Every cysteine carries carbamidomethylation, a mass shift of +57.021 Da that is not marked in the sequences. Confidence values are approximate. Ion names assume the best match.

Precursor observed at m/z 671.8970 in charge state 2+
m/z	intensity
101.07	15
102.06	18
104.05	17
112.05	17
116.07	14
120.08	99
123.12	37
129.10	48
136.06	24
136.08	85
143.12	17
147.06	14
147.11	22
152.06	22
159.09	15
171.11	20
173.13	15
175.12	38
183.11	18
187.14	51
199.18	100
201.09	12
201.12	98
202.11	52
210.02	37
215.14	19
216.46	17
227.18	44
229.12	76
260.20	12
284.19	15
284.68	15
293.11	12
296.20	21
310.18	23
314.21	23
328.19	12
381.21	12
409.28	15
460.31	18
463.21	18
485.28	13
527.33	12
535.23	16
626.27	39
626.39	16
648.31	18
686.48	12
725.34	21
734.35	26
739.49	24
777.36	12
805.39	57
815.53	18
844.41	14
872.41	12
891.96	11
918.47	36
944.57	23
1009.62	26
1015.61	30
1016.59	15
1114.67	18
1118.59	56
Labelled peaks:
102.06: a1
129.10: y1-18
147.11: y1
201.12: a2
229.12: b2
260.20: y2
310.18: b3-18
328.19: b3
381.21: b4-18
460.31: y4
686.48: y6
815.53: y7
944.57: y8
1015.61: y9
1114.67: y10
Peptide: EVVAEELITVLK, firm
Mods: none | Molecular formula: C61H107N13O20 | Calculated monoisotopic mass: 1341.7755 Da | Matched intensity: 25% | Residues whose order the peaks leave open: E1-V2, T9-V10
Likely also present: LISLIAIEEGMR, 2+, precursor 672.88. Ions: y1 175.12, b2 227.18, b3 314.21, y6 734.35, y7 805.39, y8 918.47, y10 1118.59

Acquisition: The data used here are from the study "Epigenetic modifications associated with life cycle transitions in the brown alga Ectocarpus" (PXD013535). The specimen is from Ectocarpus siliculosus. Experimental condition: strain: Ec32; material: histones from isolated nuclei; extract: acid-extracted histones, SDS-PAGE gel band, protease digest. The digest was prepared with trypsin. Spectra were recorded on Q Exactive HF-X using HCD fragmentation.